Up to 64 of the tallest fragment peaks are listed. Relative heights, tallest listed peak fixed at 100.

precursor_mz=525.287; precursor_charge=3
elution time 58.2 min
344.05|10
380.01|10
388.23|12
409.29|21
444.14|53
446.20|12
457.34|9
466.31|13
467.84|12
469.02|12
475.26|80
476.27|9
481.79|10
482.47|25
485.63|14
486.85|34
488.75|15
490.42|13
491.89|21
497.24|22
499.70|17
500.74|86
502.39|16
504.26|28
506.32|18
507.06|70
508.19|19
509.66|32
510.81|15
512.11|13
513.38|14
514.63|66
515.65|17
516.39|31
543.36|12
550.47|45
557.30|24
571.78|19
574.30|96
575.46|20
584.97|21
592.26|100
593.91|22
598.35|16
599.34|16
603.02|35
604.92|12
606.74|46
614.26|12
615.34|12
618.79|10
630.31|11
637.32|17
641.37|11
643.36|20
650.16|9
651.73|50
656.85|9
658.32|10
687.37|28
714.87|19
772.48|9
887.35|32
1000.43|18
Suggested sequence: SK(cam)QLEDELVSLQK (prob. 45%) or (cam)-SKQLEDELVSLQK (prob. 25%) or anything else (prob. 30%)
Positional isomers that this scan does not fully resolve.
Measured neutral mass: 1572.839 Da
What each peak is for the first candidate:
| m/z | ion |
|---|---|
| 388.23 | y3 |
| 444.14 | b7^2+ |
| 466.31 | y8^2+ |
| 475.26 | y4 |
| 476.27 | y4 isotope |
| 497.24 | b4-NH3 |
| 500.74 | b8^2+ |
| 550.47 | b9^2+ |
| 557.30 | y5-NH3 |
| 574.30 | y5 |
| 575.46 | y5 isotope |
| 593.91 | b10^2+ |
| 643.36 | b5 |
| 651.73 | y11^2+ |
| 687.37 | y6 |
| 714.87 | b12^2+ |
| 887.35 | b7 |
| 1000.43 | b8 |

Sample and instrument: Sample source (organism): Mus musculus. Enzyme used for proteolysis: trypsin. The peptide ions were fragmented by CID; the mass spectrometer was LTQ Orbitrap Elite. MS2 resolution: low (0.5 m/z tolerance).